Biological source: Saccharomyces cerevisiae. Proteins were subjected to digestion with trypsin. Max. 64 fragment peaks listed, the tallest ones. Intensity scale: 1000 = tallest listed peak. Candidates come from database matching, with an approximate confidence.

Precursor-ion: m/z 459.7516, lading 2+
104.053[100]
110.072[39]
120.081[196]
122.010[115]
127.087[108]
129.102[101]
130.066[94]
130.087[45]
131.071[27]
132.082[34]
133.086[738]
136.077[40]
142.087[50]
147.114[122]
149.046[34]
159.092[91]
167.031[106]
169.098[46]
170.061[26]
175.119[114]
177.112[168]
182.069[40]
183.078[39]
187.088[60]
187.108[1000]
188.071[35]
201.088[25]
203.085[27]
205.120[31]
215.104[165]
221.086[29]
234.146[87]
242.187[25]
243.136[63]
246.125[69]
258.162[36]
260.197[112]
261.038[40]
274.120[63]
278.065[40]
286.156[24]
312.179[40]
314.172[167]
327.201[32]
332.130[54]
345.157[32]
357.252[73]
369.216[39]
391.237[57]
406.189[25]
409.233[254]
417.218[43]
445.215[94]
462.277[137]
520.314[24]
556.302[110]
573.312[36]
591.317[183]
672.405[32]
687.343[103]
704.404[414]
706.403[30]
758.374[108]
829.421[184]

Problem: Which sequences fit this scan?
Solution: DVLEAMIK
Conf.: 99%
Alternative assignments: none found

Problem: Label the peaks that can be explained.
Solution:
104.05	imm. M
129.10	y1-H2O
130.09	y1-NH3
147.11	y1
187.11	a2
215.10	b2
242.19	y2-H2O
260.20	y2
314.17	int(LEA)
332.13	int(EAM)
391.24	y3
445.22	int(LEAM)
462.28	y4
573.31	y5-H2O
591.32	y5
704.40	y6